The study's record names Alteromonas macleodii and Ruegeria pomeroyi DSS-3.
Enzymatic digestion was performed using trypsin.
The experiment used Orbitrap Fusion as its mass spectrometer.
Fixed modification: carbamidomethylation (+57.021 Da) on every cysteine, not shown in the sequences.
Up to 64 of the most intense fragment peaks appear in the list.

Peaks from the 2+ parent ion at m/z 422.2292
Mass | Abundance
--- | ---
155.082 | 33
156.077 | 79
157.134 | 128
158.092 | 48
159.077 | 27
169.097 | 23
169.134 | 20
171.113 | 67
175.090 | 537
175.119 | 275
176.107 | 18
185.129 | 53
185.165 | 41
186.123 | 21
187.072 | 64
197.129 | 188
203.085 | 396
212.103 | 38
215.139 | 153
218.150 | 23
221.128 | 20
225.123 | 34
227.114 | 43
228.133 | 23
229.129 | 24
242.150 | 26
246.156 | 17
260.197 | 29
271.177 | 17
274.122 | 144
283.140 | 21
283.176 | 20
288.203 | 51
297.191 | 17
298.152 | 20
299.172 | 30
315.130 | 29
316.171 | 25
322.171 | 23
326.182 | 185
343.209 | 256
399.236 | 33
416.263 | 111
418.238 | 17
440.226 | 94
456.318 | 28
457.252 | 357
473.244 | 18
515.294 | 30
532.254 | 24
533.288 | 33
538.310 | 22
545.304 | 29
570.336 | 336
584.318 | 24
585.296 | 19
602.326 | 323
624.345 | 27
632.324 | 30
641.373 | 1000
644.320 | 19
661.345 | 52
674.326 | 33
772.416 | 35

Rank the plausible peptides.
AMALNPAR 0.99

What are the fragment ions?
* 175.119 = y1
* 246.156 = y2
* 343.209 = y3
* 457.252 = y4
* 229.129 = y4^2
* 570.336 = y5
* 641.373 = y6
* 772.416 = y7
* 203.085 = b2
* 274.122 = b3
* 158.092 = y1-NH3
* 326.182 = y3-NH3
* 440.226 = y4-NH3
* 624.345 = y6-NH3
* 175.090 = a2
* 157.134 = int(AL-CO)
* 169.097 = int(PA)
* 185.129 = int(AL)
* 212.103 = int(NP)
* 228.133 = int(LN)
* 283.140 = int(NPA)
* 299.172 = int(ALN)
* 316.171 = int(MAL)